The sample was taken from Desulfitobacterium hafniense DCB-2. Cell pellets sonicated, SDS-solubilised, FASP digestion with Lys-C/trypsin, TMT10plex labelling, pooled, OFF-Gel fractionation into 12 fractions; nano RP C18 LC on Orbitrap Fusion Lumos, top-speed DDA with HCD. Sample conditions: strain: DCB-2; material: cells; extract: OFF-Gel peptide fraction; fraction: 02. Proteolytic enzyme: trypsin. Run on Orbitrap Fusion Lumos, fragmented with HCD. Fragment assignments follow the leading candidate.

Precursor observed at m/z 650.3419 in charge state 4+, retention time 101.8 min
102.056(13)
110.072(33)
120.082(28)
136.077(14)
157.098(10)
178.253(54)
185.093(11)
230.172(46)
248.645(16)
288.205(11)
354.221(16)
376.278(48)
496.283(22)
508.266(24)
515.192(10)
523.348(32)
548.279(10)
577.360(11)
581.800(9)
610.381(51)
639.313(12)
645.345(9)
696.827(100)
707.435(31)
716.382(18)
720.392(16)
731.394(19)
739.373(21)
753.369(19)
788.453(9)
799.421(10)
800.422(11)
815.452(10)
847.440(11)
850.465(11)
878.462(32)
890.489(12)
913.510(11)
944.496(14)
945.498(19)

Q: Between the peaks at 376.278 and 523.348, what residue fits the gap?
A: Peak-to-peak difference 147.070; matches phenylalanine (F), residue mass 147.068.

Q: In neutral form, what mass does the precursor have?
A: It comes to 2597.338 Da, via (m/z − 1.00728) × 4.

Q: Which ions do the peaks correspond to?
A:
Imm-E	102.056
Imm-H	110.072
Imm-F	120.082
internal SP-CO	157.098
internal SP	185.093
intact tag	230.172
y4++	354.221
y1	376.278
b8++	508.266
internal HFDD	515.192
y2	523.348
b9++	581.800
y3	610.381
b10++	639.313
b11++	696.827
y4	707.435
b6	731.394
b12++	753.369
a7	850.465
b7	878.462

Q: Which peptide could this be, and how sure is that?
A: {"(+229.16)-AGTNASFHFDDLIGESPSFK(+229.16)": 0.99}

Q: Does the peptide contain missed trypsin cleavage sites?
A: No, none.

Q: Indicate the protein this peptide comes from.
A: Sigma54 specific transcriptional regulator, Fis family (Dhaf_1900, B8FQQ1), residues 389 to 408.

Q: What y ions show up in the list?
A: y1, y2, y3 and y4.

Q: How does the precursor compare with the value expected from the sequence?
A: theoretical_mz=650.3365; error=+8.4 ppm.